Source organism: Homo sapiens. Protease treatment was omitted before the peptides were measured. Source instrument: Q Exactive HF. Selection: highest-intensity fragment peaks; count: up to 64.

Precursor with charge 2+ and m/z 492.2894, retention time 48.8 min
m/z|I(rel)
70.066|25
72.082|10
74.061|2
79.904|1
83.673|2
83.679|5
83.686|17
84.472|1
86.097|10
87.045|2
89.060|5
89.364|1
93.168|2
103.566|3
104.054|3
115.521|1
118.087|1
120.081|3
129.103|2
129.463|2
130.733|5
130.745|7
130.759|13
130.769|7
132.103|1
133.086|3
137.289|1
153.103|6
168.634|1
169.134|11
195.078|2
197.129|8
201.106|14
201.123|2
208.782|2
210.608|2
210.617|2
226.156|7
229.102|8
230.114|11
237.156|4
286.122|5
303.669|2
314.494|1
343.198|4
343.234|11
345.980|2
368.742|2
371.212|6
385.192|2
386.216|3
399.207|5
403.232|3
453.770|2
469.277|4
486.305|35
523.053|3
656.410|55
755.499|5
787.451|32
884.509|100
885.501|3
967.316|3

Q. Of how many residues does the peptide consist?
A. 9 amino acid residues.

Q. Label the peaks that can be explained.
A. 132.103 = y1+, 486.305 = y4+, 656.410 = y6+, 787.451 = y7+, 884.509 = y8+, 197.129 = b2+, 385.192 = b4+, 469.277 = y4-NH3+, 169.134 = a2+, 201.106 = internal PM-CO, 229.102 = internal PM, 286.122 = internal PMG, 399.207 = internal PMGI, 70.066 = imm. P, 72.082 = imm. V, 74.061 = imm. T, 86.097 = imm. L/I, 104.054 = imm. M

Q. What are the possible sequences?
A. VPMGIPRTL
Certainty: almost certain

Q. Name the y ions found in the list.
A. y1, y4, y6, y7 and y8.

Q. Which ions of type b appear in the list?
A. b2 and b4.

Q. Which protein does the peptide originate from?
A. Cytochrome P450 2S1 (CYP2S1, Q96SQ9), residues 367 to 375.